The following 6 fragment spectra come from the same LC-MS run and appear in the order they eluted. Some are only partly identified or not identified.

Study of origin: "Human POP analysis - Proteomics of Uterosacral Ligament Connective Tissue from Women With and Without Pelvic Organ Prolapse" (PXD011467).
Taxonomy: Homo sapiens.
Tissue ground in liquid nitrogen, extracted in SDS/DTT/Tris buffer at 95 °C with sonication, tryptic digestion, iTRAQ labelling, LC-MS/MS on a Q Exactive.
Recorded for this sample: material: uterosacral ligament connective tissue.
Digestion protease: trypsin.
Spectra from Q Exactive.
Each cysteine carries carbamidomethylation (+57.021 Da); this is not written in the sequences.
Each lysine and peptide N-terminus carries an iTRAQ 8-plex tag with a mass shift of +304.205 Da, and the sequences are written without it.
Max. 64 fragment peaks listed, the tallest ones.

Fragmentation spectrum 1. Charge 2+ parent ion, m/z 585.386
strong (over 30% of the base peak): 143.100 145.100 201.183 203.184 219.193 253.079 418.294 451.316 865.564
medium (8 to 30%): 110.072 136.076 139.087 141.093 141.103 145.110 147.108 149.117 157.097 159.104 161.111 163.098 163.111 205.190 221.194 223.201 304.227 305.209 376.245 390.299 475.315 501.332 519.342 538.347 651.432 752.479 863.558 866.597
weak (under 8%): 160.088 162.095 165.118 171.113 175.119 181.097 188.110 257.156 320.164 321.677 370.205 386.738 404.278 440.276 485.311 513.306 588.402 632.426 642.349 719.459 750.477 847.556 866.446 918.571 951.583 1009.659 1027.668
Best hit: no reliable match

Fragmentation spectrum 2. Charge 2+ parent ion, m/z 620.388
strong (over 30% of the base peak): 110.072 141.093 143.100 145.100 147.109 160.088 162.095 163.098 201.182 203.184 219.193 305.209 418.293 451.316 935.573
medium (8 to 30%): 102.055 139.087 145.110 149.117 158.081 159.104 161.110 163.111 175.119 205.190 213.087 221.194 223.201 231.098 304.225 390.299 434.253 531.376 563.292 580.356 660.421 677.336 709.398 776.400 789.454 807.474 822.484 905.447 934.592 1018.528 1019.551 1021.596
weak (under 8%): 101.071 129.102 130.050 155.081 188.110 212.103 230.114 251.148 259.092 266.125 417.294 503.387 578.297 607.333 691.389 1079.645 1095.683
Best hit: no peptide assigned

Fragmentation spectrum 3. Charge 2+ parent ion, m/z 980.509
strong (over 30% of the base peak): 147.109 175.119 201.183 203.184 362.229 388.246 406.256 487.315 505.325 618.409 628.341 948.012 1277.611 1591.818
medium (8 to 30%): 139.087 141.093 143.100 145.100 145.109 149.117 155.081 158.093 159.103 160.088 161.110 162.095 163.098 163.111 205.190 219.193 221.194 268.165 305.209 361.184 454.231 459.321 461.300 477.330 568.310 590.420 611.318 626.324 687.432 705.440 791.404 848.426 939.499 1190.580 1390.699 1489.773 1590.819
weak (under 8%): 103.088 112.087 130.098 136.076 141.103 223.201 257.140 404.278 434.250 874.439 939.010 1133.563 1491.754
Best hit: no reliable match

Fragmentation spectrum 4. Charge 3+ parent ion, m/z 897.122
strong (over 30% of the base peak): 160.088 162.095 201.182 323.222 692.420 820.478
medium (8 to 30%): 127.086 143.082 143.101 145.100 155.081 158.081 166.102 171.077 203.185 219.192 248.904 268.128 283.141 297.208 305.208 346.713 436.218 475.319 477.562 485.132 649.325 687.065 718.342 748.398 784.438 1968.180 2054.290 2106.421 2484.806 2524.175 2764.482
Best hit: no confident match

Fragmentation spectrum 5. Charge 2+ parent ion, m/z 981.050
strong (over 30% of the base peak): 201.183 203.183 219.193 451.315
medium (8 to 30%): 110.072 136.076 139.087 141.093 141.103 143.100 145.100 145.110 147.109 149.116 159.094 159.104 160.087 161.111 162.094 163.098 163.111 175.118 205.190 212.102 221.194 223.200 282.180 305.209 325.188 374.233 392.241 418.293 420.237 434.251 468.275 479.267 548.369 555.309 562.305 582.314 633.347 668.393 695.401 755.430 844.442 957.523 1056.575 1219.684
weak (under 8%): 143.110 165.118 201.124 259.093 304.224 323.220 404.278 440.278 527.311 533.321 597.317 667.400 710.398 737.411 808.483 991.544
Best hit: YNILGTNAIMDK
Confidence: tentative, 60%
Peak identities:
- 451.32: y1
- 305.21: intact tag
- 582.31: b2
- 136.08: imm. Y
- 695.40: b3
- 468.28: b1
- 667.40: a3
- 440.28: a1
- 808.48: b4

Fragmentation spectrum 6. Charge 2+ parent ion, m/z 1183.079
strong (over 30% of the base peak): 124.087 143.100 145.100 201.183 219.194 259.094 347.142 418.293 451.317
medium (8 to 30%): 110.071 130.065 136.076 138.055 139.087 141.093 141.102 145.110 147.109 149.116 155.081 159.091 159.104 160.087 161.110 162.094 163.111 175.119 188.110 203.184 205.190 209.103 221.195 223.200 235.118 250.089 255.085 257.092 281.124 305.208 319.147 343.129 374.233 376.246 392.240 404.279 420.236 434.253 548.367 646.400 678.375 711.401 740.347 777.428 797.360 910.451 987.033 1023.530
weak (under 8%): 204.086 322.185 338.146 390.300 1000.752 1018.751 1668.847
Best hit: none found